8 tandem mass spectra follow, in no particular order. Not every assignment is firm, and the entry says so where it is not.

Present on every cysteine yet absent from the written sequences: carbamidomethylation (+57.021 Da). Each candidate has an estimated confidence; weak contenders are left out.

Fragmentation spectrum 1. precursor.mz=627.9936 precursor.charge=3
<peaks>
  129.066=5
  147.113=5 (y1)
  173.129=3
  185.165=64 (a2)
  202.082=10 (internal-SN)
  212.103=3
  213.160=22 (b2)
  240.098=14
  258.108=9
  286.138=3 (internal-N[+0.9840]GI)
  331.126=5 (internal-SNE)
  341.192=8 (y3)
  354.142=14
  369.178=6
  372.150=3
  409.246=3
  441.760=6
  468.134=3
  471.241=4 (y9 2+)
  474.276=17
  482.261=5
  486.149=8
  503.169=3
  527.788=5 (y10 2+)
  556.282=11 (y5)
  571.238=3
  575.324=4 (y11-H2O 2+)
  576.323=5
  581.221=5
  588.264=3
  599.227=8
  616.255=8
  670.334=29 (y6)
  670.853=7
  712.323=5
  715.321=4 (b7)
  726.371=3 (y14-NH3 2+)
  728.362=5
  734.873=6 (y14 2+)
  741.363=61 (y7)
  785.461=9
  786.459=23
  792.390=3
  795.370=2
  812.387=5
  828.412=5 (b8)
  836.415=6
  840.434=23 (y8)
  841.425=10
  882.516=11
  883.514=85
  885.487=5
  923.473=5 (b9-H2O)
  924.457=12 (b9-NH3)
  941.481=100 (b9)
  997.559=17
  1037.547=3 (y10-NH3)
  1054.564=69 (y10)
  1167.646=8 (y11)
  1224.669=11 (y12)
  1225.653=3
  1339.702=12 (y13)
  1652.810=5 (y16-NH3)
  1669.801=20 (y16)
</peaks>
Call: IVSNEN[+0.9840]GIITVANSQGHK 0.98

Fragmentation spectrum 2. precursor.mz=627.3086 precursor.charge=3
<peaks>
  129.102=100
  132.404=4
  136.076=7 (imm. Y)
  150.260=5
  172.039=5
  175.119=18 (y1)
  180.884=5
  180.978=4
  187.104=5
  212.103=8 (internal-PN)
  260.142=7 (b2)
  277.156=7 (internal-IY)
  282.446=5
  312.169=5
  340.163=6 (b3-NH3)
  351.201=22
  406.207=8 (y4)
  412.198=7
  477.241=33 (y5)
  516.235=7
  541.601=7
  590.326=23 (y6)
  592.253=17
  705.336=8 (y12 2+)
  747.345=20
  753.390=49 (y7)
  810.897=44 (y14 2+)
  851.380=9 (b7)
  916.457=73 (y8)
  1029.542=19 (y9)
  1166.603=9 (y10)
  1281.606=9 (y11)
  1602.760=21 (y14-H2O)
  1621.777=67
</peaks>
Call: MKPNQN[+0.9840]HIYYIAGSSR 0.55; MKPN[+0.9840]QNHIYYIAGSSR 0.35; MKPNQ[+0.9840]NHIYYIAGSSR 0.05
The peaks do not settle the modification site.

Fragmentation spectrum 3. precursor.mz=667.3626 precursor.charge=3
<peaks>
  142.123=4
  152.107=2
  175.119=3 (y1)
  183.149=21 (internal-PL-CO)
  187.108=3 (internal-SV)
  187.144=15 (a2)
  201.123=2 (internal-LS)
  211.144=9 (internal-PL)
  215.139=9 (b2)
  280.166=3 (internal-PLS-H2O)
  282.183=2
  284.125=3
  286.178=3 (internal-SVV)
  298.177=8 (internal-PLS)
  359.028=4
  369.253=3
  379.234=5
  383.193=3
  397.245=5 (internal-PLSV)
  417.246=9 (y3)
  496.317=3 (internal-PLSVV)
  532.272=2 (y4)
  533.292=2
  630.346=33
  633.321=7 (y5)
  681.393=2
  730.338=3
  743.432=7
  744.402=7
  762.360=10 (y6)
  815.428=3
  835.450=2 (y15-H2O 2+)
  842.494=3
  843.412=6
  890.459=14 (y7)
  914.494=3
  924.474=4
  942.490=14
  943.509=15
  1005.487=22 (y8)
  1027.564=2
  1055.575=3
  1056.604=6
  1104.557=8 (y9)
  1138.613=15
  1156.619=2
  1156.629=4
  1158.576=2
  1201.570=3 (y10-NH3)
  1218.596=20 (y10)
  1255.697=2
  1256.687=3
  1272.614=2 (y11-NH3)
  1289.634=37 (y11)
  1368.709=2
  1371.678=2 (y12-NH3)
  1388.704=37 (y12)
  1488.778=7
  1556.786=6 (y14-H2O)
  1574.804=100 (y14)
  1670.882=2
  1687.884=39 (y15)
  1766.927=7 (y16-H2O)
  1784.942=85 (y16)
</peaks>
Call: LTPLSVVANVDKETDIER as its M+1 isotope 0.99

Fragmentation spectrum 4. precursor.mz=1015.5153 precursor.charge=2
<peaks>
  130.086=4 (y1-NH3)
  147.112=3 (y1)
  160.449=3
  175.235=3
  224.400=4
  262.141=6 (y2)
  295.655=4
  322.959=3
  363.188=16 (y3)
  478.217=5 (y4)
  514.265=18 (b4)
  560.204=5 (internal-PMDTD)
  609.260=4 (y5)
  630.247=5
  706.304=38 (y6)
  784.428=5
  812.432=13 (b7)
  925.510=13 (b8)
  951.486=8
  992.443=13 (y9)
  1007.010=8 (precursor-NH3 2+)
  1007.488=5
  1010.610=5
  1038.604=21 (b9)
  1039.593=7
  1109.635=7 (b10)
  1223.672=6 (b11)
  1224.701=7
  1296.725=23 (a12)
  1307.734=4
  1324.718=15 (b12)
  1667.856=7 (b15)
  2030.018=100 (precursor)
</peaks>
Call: RIEN[+0.9840]ANILIANTPMDTDK 0.50; RLEN[+0.9840]ANILIANTPMDTDK 0.50
I/L variants: identical fragment masses.

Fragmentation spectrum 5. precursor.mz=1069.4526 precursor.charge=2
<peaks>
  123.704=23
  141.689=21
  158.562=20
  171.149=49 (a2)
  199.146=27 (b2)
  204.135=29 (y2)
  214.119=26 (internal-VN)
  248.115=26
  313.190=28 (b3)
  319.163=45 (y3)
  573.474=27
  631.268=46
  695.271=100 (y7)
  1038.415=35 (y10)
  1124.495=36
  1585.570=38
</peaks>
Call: VVNSEGDWNVEDVGM[+15.9949]DGN[+0.9840]GK 0.85

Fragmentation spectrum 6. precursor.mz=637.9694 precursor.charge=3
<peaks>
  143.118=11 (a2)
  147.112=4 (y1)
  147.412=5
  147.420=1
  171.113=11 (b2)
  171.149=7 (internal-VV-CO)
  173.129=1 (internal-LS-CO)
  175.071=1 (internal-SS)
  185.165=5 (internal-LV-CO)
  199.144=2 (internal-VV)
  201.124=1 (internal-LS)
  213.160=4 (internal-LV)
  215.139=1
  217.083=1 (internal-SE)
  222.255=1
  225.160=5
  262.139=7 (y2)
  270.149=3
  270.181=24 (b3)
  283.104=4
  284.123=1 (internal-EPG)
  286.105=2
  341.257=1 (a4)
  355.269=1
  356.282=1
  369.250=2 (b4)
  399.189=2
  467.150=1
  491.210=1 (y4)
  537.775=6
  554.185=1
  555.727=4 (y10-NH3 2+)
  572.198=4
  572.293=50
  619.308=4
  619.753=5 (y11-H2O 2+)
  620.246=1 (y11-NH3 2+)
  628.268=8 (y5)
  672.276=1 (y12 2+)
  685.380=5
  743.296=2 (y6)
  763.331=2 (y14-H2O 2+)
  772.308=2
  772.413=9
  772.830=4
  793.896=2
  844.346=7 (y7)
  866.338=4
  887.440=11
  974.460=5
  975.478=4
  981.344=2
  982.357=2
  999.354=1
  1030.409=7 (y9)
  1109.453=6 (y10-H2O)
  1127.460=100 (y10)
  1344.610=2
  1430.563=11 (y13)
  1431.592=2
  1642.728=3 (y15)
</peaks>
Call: GLVVLSSEPGETDHNN[+0.9840]DK 0.60; GLVVLSSEPGETDHN[+0.9840]NDK 0.40
The peaks do not settle the modification site.

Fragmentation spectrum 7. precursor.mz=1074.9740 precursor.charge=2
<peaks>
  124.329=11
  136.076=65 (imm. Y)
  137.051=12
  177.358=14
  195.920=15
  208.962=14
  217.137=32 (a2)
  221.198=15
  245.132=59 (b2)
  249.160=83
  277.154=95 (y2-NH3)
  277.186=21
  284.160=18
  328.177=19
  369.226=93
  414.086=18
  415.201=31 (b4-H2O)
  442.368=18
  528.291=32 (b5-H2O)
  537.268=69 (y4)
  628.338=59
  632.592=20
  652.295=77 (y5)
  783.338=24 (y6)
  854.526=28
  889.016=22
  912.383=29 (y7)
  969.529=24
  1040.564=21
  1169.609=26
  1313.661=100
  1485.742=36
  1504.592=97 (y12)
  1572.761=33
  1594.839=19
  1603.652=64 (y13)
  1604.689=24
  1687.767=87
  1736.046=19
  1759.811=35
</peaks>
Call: MLTSIVGYNEEEMN[+0.9840]NEFK 0.90

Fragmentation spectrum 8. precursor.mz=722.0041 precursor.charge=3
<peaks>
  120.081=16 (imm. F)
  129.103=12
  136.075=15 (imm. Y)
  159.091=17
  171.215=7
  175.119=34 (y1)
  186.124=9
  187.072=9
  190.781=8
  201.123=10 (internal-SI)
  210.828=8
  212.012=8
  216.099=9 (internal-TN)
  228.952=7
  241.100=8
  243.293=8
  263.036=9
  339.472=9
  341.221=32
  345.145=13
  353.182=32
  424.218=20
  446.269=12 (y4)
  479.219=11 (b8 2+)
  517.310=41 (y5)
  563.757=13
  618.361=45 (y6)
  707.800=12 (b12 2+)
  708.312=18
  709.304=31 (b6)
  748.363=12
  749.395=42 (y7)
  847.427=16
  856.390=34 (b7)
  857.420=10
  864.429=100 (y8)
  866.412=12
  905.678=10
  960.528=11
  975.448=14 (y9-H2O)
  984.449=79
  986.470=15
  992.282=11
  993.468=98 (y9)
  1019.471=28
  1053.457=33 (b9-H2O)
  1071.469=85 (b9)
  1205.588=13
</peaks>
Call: N[+0.9840]GVHYHFTNVEDMTASIAR as its M+1 isotope 0.85

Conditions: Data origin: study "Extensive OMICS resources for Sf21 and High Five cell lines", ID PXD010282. The study's record names Spodoptera frugiperda and Trichoplusia ni. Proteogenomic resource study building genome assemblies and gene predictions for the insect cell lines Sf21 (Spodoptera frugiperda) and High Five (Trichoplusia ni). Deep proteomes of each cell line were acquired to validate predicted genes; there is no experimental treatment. For digestion, trypsin was used. Fragment m/z values are singly charged equivalents where a charge could be assigned, and as recorded otherwise.